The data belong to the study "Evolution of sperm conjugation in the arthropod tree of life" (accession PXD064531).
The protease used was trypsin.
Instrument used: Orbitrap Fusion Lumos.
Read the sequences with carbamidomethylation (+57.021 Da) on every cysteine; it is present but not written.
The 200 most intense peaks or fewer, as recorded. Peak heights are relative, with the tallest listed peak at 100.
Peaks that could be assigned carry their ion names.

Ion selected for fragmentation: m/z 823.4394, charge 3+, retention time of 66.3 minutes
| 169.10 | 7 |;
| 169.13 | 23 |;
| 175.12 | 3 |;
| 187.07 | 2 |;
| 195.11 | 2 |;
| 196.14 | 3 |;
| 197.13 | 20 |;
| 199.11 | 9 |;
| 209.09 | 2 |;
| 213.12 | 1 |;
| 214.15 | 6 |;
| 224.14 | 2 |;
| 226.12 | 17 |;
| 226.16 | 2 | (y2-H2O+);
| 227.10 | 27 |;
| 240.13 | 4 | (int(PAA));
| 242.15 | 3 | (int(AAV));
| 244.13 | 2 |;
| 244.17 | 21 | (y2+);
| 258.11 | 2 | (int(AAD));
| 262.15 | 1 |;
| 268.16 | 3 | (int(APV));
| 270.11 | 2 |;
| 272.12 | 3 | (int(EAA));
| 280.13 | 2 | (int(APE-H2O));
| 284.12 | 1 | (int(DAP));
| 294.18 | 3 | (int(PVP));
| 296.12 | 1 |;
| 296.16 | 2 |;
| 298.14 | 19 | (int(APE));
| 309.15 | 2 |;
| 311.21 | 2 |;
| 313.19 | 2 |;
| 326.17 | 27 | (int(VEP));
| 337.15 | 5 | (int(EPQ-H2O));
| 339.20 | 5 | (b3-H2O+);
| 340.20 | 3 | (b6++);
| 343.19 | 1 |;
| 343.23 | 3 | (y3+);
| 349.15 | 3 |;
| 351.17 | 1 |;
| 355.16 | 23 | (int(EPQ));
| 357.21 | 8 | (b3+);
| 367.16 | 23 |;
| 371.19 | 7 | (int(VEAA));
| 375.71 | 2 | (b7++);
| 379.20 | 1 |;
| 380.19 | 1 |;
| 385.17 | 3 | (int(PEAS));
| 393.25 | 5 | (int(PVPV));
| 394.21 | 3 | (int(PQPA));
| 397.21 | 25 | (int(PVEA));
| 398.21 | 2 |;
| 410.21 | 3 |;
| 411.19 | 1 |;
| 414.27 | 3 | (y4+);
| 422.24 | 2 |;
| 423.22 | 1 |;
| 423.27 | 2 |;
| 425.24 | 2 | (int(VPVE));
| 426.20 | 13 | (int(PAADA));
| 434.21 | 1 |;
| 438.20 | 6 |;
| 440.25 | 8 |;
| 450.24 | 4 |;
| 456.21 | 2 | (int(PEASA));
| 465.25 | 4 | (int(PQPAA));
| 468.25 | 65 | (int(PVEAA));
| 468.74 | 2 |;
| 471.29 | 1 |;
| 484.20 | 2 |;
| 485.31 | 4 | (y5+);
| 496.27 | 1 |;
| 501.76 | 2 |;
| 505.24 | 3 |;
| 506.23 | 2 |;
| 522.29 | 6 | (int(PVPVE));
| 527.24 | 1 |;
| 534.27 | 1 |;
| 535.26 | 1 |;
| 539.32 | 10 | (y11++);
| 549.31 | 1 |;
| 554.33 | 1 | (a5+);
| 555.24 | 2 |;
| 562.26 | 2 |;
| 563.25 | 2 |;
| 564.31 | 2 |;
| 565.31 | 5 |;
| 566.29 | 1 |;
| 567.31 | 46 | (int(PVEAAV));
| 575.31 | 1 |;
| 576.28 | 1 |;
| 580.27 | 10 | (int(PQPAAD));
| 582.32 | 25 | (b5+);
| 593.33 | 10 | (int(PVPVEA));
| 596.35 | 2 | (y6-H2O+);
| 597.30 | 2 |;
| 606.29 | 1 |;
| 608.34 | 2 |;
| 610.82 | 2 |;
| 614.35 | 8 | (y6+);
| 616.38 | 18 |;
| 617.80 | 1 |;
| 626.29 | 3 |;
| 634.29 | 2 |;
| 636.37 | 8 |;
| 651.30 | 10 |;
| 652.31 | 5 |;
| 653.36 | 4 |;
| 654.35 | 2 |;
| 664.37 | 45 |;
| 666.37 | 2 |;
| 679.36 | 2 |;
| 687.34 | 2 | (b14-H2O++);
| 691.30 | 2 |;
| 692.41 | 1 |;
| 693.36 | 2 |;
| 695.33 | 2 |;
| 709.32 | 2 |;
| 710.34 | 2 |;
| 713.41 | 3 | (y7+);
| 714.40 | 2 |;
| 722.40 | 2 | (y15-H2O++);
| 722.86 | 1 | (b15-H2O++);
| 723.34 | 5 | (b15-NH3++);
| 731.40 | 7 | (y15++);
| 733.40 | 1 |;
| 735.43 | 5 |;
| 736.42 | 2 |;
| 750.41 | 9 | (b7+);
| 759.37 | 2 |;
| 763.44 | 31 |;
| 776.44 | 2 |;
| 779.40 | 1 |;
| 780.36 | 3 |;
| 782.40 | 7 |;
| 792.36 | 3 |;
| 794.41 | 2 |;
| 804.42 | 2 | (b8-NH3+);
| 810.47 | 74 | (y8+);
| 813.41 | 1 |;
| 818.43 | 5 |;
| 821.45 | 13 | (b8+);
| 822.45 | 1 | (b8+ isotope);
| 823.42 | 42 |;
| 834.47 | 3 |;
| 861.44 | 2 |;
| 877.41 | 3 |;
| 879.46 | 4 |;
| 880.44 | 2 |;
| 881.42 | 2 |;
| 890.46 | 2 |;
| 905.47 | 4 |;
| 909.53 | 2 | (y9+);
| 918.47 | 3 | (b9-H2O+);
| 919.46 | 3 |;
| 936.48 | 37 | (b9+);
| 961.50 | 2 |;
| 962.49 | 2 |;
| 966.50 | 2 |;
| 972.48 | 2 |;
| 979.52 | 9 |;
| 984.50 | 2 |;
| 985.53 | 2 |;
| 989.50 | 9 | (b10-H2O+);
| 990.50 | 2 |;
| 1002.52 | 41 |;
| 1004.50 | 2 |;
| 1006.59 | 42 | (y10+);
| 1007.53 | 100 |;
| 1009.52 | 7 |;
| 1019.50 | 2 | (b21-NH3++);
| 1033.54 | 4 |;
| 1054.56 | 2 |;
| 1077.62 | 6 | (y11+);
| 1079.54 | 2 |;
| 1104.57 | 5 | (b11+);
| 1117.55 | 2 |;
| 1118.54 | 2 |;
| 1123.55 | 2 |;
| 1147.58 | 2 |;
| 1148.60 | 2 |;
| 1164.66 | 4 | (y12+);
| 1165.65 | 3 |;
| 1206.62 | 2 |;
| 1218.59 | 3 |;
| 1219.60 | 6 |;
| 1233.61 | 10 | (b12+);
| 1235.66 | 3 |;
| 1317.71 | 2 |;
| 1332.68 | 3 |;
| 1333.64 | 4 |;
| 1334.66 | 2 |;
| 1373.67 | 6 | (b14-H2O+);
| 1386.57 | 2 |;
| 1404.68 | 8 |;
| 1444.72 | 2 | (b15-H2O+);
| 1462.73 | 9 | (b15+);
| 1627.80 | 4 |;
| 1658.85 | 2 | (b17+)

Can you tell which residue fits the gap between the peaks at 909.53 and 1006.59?
The step is 97.06; proline (P) has residue mass 97.05 and matches it.

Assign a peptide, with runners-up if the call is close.
KVEPQPAADAPEASAPVPVEAAVPK - almost certain, 99%

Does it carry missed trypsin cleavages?
Cleavage did not occur after K1; the total is 1.

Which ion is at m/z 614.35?
m/z 614.35 = y6+; the last 6 residues (EAAVPK), charge 1+.

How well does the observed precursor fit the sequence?
The computed m/z is 823.4392; the error is therefore +0.2 ppm.

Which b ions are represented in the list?
b3, b5, b6, b7, b8, b9, b11, b12, b15 and b17.